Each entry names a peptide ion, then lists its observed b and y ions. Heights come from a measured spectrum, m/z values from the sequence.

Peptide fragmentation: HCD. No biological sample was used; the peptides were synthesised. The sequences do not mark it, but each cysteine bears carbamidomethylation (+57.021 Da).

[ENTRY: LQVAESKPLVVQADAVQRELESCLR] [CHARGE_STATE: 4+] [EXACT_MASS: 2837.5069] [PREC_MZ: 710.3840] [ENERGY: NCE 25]
866.462 / 100 <y23+++>; 242.150 / 97 <b2>; 833.439 / 57 <y22+++>; 773.886 / 27 <y13++>; 837.915 / 26 <y14++>; 341.218 / 22 <b3>
1042.052 / 19 <y18++>; 738.367 / 17 <y12++>; 809.760 / 13 <y21+++>; 887.449 / 12 <y15++>; 680.854 / 10 <y11++>; 766.746 / 9 <y20+++>
695.037 / 6 <y18+++>; 591.969 / 5 <y15+++>; 412.255 / 4 <b4>; 1065.630 / 4 <b10>; 533.319 / 4 <b10++>; 737.735 / 4 <y19+++>
645.335 / 4 <y10++>; 936.983 / 4 <y16++>; 541.298 / 3 <b5>; 535.266 / 3 <y4>; 646.882 / 2 <b12++>; 909.148 / 2 <y24+++>
558.946 / 2 <y14+++>; 664.308 / 2 <y5>; 582.853 / 2 <b11++>; 628.330 / 2 <b6>; 595.801 / 2 <y9++>; 1164.699 / 2 <b11>
993.525 / 1 <y17++>; 175.119 / 1 <y1>; 966.562 / 1 <b9>; 624.991 / 1 <y16+++>; 531.772 / 1 <y8++>; 483.785 / 1 <b9++>
1214.137 / 1 <y21++>; 1149.615 / 1 <y20++>
END

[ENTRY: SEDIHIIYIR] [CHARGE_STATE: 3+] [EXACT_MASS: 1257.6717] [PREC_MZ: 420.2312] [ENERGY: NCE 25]
521.806 / 100 <y8++>; 407.750 / 74 <y6++>; 564.350 / 48 <y4>; 677.434 / 35 <y5>; 586.327 / 32 <y9++>; 451.266 / 29 <y3>
217.082 / 25 <b2>; 464.292 / 23 <y7++>; 814.493 / 8 <y6>; 582.252 / 8 <b5>; 175.119 / 6 <y1>; 288.203 / 5 <y2>
348.172 / 5 <b6++>; 332.109 / 4 <b3>; 291.630 / 3 <b5++>; 695.336 / 3 <b6>; 226.137 / 1 <y3++>; 339.221 / 1 <y5++>
282.679 / 1 <y4++>; 445.193 / 1 <b4>; 808.420 / 1 <b7>; 927.577 / 1 <y7>; 404.714 / 1 <b7++>; 971.483 / 1 <b8>
END

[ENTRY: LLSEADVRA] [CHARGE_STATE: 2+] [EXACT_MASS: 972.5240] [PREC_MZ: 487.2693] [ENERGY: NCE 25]
747.363 / 100 <y7>; 227.175 / 42 <b2>; 531.289 / 15 <y5>; 345.224 / 14 <y3>; 660.331 / 9 <y6>; 860.447 / 7 <y8>
374.185 / 6 <y7++>; 460.251 / 6 <y4>; 314.207 / 5 <b3>; 430.727 / 5 <y8++>; 443.250 / 2 <b4>; 246.156 / 2 <y2>
442.745 / 1 <b8++>; 629.314 / 1 <b6>; 514.287 / 1 <b5>; 330.669 / 1 <y6++>; 728.383 / 1 <b7>
END

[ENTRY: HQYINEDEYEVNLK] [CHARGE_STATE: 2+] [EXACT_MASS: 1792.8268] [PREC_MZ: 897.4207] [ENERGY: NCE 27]
266.125 / 100 <b2>; 1528.717 / 92 <y12>; 1252.569 / 37 <y10>; 374.240 / 32 <y3>; 429.188 / 28 <b3>; 1365.653 / 28 <y11>
1321.533 / 26 <b10>; 542.272 / 26 <b4>; 1420.602 / 20 <b11>; 1029.427 / 20 <b8>; 473.308 / 19 <y4>; 260.197 / 19 <y2>
1534.645 / 16 <b12>; 1009.484 / 16 <y8>; 894.457 / 15 <y7>; 828.891 / 14 <y13++>; 147.113 / 13 <y1>; 1192.491 / 13 <b9>
1656.775 / 12 <y13>; 661.270 / 12 <b10++>; 900.385 / 11 <b7>; 765.414 / 11 <y6>; 785.358 / 9 <b6>; 602.351 / 9 <y5>
1138.526 / 8 <y9>; 824.368 / 8 <b13++>; 1647.729 / 8 <b13>; 596.749 / 7 <b9++>; 656.315 / 7 <b5>; 710.804 / 4 <b11++>
515.217 / 3 <b8++>; 767.826 / 3 <b12++>; 626.788 / 1 <y10++>
END

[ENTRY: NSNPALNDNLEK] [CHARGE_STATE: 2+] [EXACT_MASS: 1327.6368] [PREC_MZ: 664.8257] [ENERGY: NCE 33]
1013.526 / 100 <y9>; 202.082 / 82 <b2>; 507.267 / 39 <y9++>; 732.352 / 35 <y6>; 845.436 / 33 <y7>; 316.125 / 22 <b3>
916.473 / 20 <y8>; 147.113 / 16 <y1>; 503.282 / 16 <y4>; 276.155 / 14 <y2>; 618.309 / 12 <y5>; 389.239 / 9 <y3>
1127.569 / 8 <y10>; 413.178 / 5 <b4>; 564.288 / 3 <y10++>; 484.215 / 2 <b5>
END

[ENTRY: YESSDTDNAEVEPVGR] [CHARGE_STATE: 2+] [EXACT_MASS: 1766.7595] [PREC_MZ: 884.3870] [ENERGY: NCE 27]
428.262 / 100 <y4>; 557.304 / 54 <y5>; 293.113 / 37 <b2>; 1475.661 / 31 <y14>; 970.495 / 26 <y9>; 785.415 / 25 <y7>
856.452 / 23 <y8>; 1085.522 / 23 <y10>; 1388.629 / 22 <y13>; 1186.570 / 21 <y11>; 232.140 / 19 <y2>; 656.373 / 18 <y6>
1301.597 / 16 <y12>; 380.145 / 11 <b3>
END

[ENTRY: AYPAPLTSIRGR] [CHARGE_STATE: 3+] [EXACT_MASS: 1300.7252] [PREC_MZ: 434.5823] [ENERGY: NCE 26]
534.320 / 100 <y10++>; 450.275 / 77 <y8++>; 485.793 / 18 <y9++>; 235.108 / 5 <b2>; 175.119 / 4 <y1>; 401.748 / 2 <y7++>
345.206 / 2 <y6++>; 689.405 / 1 <y6>; 332.160 / 1 <b3>; 899.542 / 1 <y8>; 615.851 / 1 <y11++>; 588.358 / 1 <y5>
END

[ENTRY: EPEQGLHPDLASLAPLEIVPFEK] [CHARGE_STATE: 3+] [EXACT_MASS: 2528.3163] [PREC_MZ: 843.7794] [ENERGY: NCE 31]
520.277 / 100 <y4>; 1071.609 / 67 <y9>; 536.308 / 48 <y9++>; 861.472 / 27 <y7>; 619.345 / 17 <y5>; 1142.646 / 14 <y10>
732.429 / 14 <y6>; 1087.596 / 12 <y20++>; 974.556 / 9 <y8>; 571.826 / 9 <y10++>; 1458.722 / 9 <b14>; 637.804 / 8 <b12++>
147.113 / 7 <y1>; 791.368 / 6 <b7>; 227.103 / 6 <b2>; 276.155 / 6 <y2>; 729.865 / 4 <b14++>; 1387.685 / 4 <b13>
694.346 / 4 <b13++>; 1274.601 / 3 <b12>; 594.288 / 3 <b11++>; 1127.591 / 3 <b21++>; 423.224 / 3 <y3>
END

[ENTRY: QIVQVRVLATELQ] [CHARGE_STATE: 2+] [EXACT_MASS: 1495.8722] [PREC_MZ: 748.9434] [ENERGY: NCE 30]
147.076 / 100 <y1>; 260.160 / 61 <y2>; 1237.726 / 59 <b11>; 1255.737 / 30 <y11>; 1350.810 / 30 <b12>; 242.150 / 25 <b2>
936.599 / 22 <b8>; 1007.636 / 19 <b9>; 1156.668 / 14 <y10>; 1108.684 / 13 <b10>; 929.541 / 11 <y8>; 619.367 / 9 <b11++>
341.218 / 9 <b3>; 1028.610 / 8 <y9>; 724.446 / 6 <b6>; 504.322 / 5 <b9++>; 554.846 / 5 <b10++>; 823.515 / 5 <b7>
561.288 / 5 <y5>; 490.251 / 4 <y4>; 389.203 / 4 <y3>; 469.277 / 3 <b4>; 468.803 / 2 <b8++>; 675.909 / 2 <b12++>
412.261 / 2 <b7++>; 568.345 / 1 <b5>; 1368.821 / 1 <y12>
END

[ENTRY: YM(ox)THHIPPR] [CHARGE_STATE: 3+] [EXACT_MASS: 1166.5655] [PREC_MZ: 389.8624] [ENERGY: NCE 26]
369.224 / 100 <y3>; 175.119 / 26 <y1>; 502.758 / 26 <y8++>; 686.271 / 24 <b5>; 482.309 / 22 <y4>; 619.367 / 16 <y5>
429.241 / 15 <y7++>; 343.639 / 15 <b5++>; 185.116 / 14 <y3++>; 310.187 / 13 <y5++>; 272.172 / 10 <y2>; 378.717 / 9 <y6++>
549.213 / 9 <b4>; 311.106 / 3 <b2>
END